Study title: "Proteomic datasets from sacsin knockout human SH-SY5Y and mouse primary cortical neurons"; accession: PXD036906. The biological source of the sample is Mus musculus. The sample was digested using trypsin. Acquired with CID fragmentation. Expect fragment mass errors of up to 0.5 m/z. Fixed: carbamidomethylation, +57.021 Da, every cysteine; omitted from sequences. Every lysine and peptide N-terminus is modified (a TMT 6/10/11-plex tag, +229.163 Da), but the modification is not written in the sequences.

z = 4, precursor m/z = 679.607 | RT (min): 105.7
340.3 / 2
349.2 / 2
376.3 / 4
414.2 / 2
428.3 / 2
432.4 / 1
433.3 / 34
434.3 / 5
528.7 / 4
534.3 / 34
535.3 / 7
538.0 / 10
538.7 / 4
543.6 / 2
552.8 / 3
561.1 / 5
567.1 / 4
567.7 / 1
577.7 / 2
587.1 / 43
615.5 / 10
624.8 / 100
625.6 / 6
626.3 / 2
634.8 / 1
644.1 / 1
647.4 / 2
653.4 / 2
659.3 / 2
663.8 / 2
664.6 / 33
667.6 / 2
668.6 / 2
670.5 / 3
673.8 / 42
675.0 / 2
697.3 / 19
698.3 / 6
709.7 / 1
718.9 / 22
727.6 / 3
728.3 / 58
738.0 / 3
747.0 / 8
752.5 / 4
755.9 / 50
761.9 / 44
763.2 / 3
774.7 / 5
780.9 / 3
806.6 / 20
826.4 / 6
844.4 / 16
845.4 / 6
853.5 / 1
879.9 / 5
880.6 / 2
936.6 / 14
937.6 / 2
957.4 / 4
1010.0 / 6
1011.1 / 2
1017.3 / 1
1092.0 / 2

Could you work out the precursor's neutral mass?
The neutral mass is 2714.399 Da, from (m/z − 1.00728) × 4.

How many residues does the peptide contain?
19 amino acid residues.

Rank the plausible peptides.
ATQWGEDGRPFHFLFYTGK
How sure: 99%
Other candidates: none found

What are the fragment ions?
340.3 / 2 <?>
349.2 / 2 <?>
376.3 / 4 <y1>
414.2 / 2 <?>
428.3 / 2 <?>
432.4 / 1 <?>
433.3 / 34 <y2>
434.3 / 5 <y2 iso1>
528.7 / 4 <?>
534.3 / 34 <y3>
535.3 / 7 <y3 iso1>
538.0 / 10 <b12^3 or b8^2>
538.7 / 4 <?>
543.6 / 2 <?>
552.8 / 3 <y7^2>
561.1 / 5 <?>
567.1 / 4 <?>
567.7 / 1 <?>
577.7 / 2 <?>
587.1 / 43 <b13^3>
615.5 / 10 <b9^2>
624.8 / 100 <b14^3>
625.6 / 6 <?>
626.3 / 2 <?>
634.8 / 1 <?>
644.1 / 1 <?>
647.4 / 2 <?>
653.4 / 2 <?>
659.3 / 2 <?>
663.8 / 2 <?>
664.6 / 33 <b10^2>
667.6 / 2 <?>
668.6 / 2 <?>
670.5 / 3 <?>
673.8 / 42 <b15^3>
675.0 / 2 <?>
697.3 / 19 <y4>
698.3 / 6 <?>
709.7 / 1 <?>
718.9 / 22 <?>
727.6 / 3 <?>
728.3 / 58 <b16^3>
738.0 / 3 <b11^2>
747.0 / 8 <?>
752.5 / 4 <?>
755.9 / 50 <?>
761.9 / 44 <b17^3>
763.2 / 3 <?>
774.7 / 5 <?>
780.9 / 3 <?>
806.6 / 20 <b12^2>
826.4 / 6 <y5-H2O>
844.4 / 16 <y5>
845.4 / 6 <y5 iso1>
853.5 / 1 <?>
879.9 / 5 <b13^2>
880.6 / 2 <?>
936.6 / 14 <b14^2>
937.6 / 2 <?>
957.4 / 4 <y6>
1010.0 / 6 <b15^2>
1011.1 / 2 <?>
1017.3 / 1 <?>
1092.0 / 2 <?>

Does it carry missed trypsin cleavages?
Zero.

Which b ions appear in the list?
b9, b10, b11, b12, b13, b14, b15, b16 and b17.